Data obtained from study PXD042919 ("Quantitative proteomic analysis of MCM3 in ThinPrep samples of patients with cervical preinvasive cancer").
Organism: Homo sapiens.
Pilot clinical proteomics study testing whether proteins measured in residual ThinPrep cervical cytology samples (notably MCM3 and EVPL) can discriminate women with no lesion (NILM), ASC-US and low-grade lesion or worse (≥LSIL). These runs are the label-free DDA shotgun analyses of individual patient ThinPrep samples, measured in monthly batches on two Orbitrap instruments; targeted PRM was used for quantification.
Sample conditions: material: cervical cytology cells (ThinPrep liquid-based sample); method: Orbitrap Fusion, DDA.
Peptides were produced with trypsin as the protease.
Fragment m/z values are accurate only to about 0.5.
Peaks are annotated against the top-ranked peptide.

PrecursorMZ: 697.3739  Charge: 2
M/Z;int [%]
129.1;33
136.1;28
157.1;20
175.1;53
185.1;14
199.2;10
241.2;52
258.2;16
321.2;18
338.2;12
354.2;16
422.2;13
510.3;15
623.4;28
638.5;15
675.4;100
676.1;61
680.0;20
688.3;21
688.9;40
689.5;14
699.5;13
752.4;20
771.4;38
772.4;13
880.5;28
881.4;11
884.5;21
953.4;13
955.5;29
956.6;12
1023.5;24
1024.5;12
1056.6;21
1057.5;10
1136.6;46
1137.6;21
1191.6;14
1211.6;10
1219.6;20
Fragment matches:
* 136.1 = imm Y
* 157.1 = y1-H2O
* 175.1 = y1
* 241.2 = b2-NH3
* 258.2 = b2
* 321.2 = y2-NH3
* 338.2 = y2
* 354.2 = b3-NH3
* 422.2 = y3-NH3
* 510.3 = y4
* 623.4 = y5
* 688.3 = precursor-H2O(2+)
* 752.4 = y6
* 771.4 = b6
* 772.4 = b6+i
* 880.5 = y7
* 881.4 = y7+i
* 884.5 = b7
* 955.5 = b8
* 956.6 = b8+i
* 1023.5 = y8
* 1024.5 = y8+i
* 1056.6 = b9
* 1057.5 = b9+i
* 1136.6 = y9
* 1137.6 = y9+i
* 1191.6 = a10
* 1219.6 = b10
Interpretation: TRLE[+14.0157]QEIATYR - 80%; or TRLEQE[+14.0157]IATYR - 10%
The peaks do not settle the modification site.